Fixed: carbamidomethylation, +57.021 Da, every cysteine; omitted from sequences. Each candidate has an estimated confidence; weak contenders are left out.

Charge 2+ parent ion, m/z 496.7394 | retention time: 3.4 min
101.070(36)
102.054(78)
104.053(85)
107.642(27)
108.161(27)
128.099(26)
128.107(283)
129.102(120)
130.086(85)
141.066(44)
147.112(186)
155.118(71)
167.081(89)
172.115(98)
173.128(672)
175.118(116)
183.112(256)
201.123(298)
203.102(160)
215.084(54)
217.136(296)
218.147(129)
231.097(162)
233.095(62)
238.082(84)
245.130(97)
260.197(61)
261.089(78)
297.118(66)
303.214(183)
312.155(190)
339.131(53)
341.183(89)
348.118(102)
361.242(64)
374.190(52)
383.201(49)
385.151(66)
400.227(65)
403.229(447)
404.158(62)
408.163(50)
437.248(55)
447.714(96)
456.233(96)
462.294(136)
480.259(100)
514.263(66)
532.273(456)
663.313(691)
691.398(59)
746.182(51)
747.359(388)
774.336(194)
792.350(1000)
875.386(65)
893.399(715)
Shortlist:
1) VTEMEGQAK [secure, 99%]
Modifications: none
Theoretical neutral mass: 991.4644 Da
Intensity explained: 66%
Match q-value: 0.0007
Order not shown by the fragments: G6-Q7
Marked peaks: 147.112 = y1, 218.147 = y2, 403.229 = y4, 532.273 = y5, 663.313 = y6, 792.350 = y7, 893.399 = y8, 201.123 = b2, 129.102 = y1-H2O, 130.086 = y1-NH3, 514.263 = y5-H2O, 774.336 = y7-H2O, 875.386 = y8-H2O, 183.112 = b2-H2O, 312.155 = b3-H2O, 173.128 = a2, 203.102 = TE-CO internal, 231.097 = TE internal, 233.095 = EM-CO internal, 261.089 = EM internal, 101.070 = imm(Q), 102.054 = imm(E), 104.053 = imm(M)

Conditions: The digesting enzyme was trypsin. The peptides were measured on Orbitrap Fusion Lumos.